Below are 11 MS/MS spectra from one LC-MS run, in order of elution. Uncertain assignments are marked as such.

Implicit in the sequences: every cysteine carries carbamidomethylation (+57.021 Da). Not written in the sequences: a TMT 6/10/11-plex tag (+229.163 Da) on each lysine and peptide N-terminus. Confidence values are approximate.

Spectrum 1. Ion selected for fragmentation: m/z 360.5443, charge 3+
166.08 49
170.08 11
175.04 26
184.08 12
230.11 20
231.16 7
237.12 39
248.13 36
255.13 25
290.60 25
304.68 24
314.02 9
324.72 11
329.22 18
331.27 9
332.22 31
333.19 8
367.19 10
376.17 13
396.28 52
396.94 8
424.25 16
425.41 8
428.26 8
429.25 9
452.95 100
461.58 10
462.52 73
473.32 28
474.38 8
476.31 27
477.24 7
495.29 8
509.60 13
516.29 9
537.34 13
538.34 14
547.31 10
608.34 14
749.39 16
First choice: VFASDRR (medium)
Peaks accounted for:
166.08 49 y2^2+
170.08 11 unknown
175.04 26 y1
184.08 12 unknown
230.11 20 unknown
231.16 7 unknown
237.12 39 unknown
248.13 36 unknown
255.13 25 unknown
290.60 25 unknown
304.68 24 unknown
314.02 9 unknown
324.72 11 unknown
329.22 18 b1
331.27 9 y2
332.22 31 unknown
333.19 8 unknown
367.19 10 unknown
376.17 13 y6^2+
396.28 52 unknown
396.94 8 unknown
424.25 16 unknown
425.41 8 unknown
428.26 8 y3-H2O
429.25 9 y3-NH3
452.95 100 b6^2+
461.58 10 unknown
462.52 73 unknown
473.32 28 unknown
474.38 8 unknown
476.31 27 b2
477.24 7 b2 iso1
495.29 8 unknown
509.60 13 unknown
516.29 9 unknown
537.34 13 unknown
538.34 14 unknown
547.31 10 b3
608.34 14 unknown
749.39 16 b5

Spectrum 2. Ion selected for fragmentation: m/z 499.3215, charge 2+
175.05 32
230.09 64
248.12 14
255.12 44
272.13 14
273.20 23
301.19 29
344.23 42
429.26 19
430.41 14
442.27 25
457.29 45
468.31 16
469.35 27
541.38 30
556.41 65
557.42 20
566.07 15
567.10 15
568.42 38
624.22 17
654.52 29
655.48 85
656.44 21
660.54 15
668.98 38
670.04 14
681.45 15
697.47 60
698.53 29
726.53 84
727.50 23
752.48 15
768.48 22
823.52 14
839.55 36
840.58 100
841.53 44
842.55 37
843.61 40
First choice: NLVVAPR (fairly high)
Molecular formula: C42[13C]4H81N12[15N]O11; Calculated mass: 996.6283 Da; Intensity explained: 41%
Peaks accounted for:
175.05 32 y1
230.09 64 unknown
248.12 14 unknown
255.12 44 unknown
272.13 14 y2
273.20 23 unknown
301.19 29 unknown
344.23 42 b1
429.26 19 a2
430.41 14 unknown
442.27 25 y4
457.29 45 b2
468.31 16 unknown
469.35 27 unknown
541.38 30 y5
556.41 65 b3
557.42 20 b3 iso1
566.07 15 unknown
567.10 15 unknown
568.42 38 unknown
624.22 17 unknown
654.52 29 y6
655.48 85 b4
656.44 21 b4 iso1
660.54 15 unknown
668.98 38 unknown
670.04 14 unknown
681.45 15 unknown
697.47 60 unknown
698.53 29 unknown
726.53 84 b5
727.50 23 b5 iso1
752.48 15 unknown
768.48 22 unknown
823.52 14 b6
839.55 36 unknown
840.58 100 unknown
841.53 44 unknown
842.55 37 unknown
843.61 40 unknown

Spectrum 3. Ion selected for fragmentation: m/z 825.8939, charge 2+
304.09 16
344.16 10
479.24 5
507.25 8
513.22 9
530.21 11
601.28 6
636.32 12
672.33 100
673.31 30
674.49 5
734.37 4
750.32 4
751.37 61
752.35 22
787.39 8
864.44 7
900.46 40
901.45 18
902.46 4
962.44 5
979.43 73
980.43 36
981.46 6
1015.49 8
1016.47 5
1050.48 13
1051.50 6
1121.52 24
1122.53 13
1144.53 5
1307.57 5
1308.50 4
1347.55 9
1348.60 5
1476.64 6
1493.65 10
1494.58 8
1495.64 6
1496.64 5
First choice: unknown

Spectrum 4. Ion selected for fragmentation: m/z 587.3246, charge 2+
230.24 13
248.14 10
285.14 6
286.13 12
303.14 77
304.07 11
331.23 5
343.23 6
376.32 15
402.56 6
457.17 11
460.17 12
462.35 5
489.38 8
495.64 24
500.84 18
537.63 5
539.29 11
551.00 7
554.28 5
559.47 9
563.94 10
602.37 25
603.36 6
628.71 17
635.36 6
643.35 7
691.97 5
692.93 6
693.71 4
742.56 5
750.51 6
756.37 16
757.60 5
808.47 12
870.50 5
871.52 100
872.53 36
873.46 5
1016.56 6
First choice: INDALDQR (fairly high)
Molecular formula: C46[13C]4H85N14[15N]O17; Calculated mass: 1172.6352 Da; Intensity explained: 55%; Protein's organism: Pelagomonas calceolata
Peaks accounted for:
230.24 13 unknown
248.14 10 unknown
285.14 6 y2-H2O
286.13 12 y2-NH3
303.14 77 y2
304.07 11 unknown
331.23 5 unknown
343.23 6 b1
376.32 15 unknown
402.56 6 unknown
457.17 11 b2
460.17 12 unknown
462.35 5 unknown
489.38 8 unknown
495.64 24 unknown
500.84 18 unknown
537.63 5 unknown
539.29 11 unknown
551.00 7 unknown
554.28 5 b3-H2O
559.47 9 unknown
563.94 10 unknown
602.37 25 y5
603.36 6 y5 iso1
628.71 17 unknown
635.36 6 unknown
643.35 7 b4
691.97 5 unknown
692.93 6 unknown
693.71 4 unknown
742.56 5 unknown
750.51 6 unknown
756.37 16 b5
757.60 5 unknown
808.47 12 unknown
870.50 5 unknown
871.52 100 b6
872.53 36 b6 iso1
873.46 5 unknown
1016.56 6 unknown

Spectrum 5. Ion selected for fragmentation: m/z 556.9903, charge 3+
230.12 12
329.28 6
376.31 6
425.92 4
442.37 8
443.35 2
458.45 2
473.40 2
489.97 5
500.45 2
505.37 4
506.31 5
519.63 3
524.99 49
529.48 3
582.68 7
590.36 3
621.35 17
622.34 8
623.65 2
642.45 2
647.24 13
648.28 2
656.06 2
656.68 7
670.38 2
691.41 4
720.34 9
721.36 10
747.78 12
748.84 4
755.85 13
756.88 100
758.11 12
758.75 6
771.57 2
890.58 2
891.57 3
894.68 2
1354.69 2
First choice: FEDKWEK (fairly high)
Molecular formula: C70[13C]12H124N13[15N]3O20; Calculated mass: 1667.9491 Da; Intensity explained: 31%; Protein's organism: Pelagomonas calceolata
Peaks accounted for:
230.12 12 unknown
329.28 6 unknown
376.31 6 y1
425.92 4 unknown
442.37 8 unknown
443.35 2 unknown
458.45 2 unknown
473.40 2 unknown
489.97 5 b4^2+
500.45 2 unknown
505.37 4 y2
506.31 5 b2
519.63 3 unknown
524.99 49 y4^2+
529.48 3 unknown
582.68 7 unknown
590.36 3 unknown
621.35 17 b3
622.34 8 b3 iso1
623.65 2 unknown
642.45 2 unknown
647.24 13 y6^2+ or b6^2+
648.28 2 unknown
656.06 2 unknown
656.68 7 unknown
670.38 2 unknown
691.41 4 y3
720.34 9 unknown
721.36 10 unknown
747.78 12 unknown
748.84 4 unknown
755.85 13 unknown
756.88 100 unknown
758.11 12 unknown
758.75 6 unknown
771.57 2 unknown
890.58 2 unknown
891.57 3 unknown
894.68 2 unknown
1354.69 2 unknown

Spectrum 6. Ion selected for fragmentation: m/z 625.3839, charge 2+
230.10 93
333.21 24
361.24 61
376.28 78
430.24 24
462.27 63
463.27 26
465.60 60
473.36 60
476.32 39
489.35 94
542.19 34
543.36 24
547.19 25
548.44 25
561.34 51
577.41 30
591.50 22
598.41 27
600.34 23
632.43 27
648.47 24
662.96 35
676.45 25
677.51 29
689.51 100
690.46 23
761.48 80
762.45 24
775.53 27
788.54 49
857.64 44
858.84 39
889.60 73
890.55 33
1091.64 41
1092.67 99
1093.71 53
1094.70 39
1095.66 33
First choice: MTVAELK (fairly high)
Molecular formula: C50[13C]8H102N10[15N]2O15S; Calculated mass: 1248.7517 Da; Intensity explained: 47%; Protein's organism: Pelagomonas calceolata
Peaks accounted for:
230.10 93 unknown
333.21 24 a1
361.24 61 b1
376.28 78 y1
430.24 24 unknown
462.27 63 b2
463.27 26 b2 iso1
465.60 60 unknown
473.36 60 unknown
476.32 39 unknown
489.35 94 y2
542.19 34 unknown
543.36 24 unknown
547.19 25 unknown
548.44 25 unknown
561.34 51 b3
577.41 30 unknown
591.50 22 unknown
598.41 27 unknown
600.34 23 y3-H2O
632.43 27 b4
648.47 24 unknown
662.96 35 unknown
676.45 25 unknown
677.51 29 unknown
689.51 100 y4
690.46 23 y4 iso1
761.48 80 b5
762.45 24 b5 iso1
775.53 27 unknown
788.54 49 y5
857.64 44 unknown
858.84 39 unknown
889.60 73 y6
890.55 33 y6 iso1
1091.64 41 unknown
1092.67 99 unknown
1093.71 53 unknown
1094.70 39 unknown
1095.66 33 unknown

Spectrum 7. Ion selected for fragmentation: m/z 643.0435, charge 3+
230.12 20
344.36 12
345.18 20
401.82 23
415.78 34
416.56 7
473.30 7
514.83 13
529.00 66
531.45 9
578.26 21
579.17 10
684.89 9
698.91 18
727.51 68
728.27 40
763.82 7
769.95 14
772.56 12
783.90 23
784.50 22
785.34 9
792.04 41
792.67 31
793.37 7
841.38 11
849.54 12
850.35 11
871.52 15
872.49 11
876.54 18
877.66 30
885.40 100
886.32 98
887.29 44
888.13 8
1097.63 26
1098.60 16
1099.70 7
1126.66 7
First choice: DGAKPEVQLGIWR (high)
Molecular formula: C82[13C]8H145N21[15N]2O23; Calculated mass: 1926.1093 Da; Intensity explained: 40%
Peaks accounted for:
230.12 20 unknown
344.36 12 unknown
345.18 20 b1
401.82 23 unknown
415.78 34 b4^2+
416.56 7 unknown
473.30 7 b3
514.83 13 unknown
529.00 66 b6^2+
531.45 9 y4
578.26 21 b7^2+
579.17 10 unknown
684.89 9 unknown
698.91 18 b9^2+
727.51 68 b10^2+
728.27 40 unknown
763.82 7 y11^2+
769.95 14 unknown
772.56 12 y6
783.90 23 b11^2+
784.50 22 unknown
785.34 9 unknown
792.04 41 y12^2+
792.67 31 unknown
793.37 7 unknown
841.38 11 unknown
849.54 12 unknown
850.35 11 unknown
871.52 15 y7
872.49 11 unknown
876.54 18 unknown
877.66 30 unknown
885.40 100 unknown
886.32 98 unknown
887.29 44 unknown
888.13 8 unknown
1097.63 26 y9
1098.60 16 y9 iso1
1099.70 7 unknown
1126.66 7 unknown

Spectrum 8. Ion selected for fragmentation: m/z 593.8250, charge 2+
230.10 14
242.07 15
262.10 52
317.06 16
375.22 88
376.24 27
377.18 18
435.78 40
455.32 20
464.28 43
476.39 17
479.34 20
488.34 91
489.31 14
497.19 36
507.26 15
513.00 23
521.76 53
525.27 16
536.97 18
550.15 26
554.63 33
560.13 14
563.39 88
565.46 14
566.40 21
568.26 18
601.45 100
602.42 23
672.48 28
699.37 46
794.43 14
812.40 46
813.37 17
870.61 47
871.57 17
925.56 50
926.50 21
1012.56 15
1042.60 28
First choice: not identified

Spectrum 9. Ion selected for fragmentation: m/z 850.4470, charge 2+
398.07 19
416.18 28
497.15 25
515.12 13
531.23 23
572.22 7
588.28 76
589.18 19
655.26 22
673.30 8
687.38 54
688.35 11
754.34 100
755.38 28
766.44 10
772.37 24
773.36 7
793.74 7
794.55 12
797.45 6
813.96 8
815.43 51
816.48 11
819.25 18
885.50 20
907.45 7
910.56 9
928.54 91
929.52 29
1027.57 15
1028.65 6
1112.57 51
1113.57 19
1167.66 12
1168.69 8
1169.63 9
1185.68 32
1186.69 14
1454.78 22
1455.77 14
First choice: unknown

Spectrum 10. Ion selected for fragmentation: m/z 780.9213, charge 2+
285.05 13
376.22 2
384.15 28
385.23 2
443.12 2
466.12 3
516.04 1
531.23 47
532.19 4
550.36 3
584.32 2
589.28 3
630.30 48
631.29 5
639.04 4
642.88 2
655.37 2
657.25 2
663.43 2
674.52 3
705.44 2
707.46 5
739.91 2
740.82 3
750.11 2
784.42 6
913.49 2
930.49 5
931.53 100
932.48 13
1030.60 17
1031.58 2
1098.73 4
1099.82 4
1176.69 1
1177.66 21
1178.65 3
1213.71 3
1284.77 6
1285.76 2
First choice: no reliable match

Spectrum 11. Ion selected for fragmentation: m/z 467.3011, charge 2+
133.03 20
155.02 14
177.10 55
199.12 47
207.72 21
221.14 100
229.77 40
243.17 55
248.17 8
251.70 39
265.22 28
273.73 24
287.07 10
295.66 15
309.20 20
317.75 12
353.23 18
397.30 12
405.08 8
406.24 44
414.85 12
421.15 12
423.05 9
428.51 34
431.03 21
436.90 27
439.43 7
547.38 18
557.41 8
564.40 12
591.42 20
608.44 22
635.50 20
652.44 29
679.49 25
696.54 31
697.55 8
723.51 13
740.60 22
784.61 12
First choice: not identified

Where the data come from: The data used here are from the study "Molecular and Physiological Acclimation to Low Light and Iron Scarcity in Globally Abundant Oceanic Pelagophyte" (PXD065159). The biological material was derived from Pelagomonas calceolata. Sample conditions: strain: CCMP1756; material: cells; medium: Aquil synthetic seawater; mixed conditions: iron replete, deplete and resupply at high and low light, day and night, plus pooled reference; fraction: 3. Proteins were cut into peptides with trypsin. Instrument: LTQ Orbitrap Velos (fragmentation by CID). The fragment scans are low resolution (about ±0.5 m/z).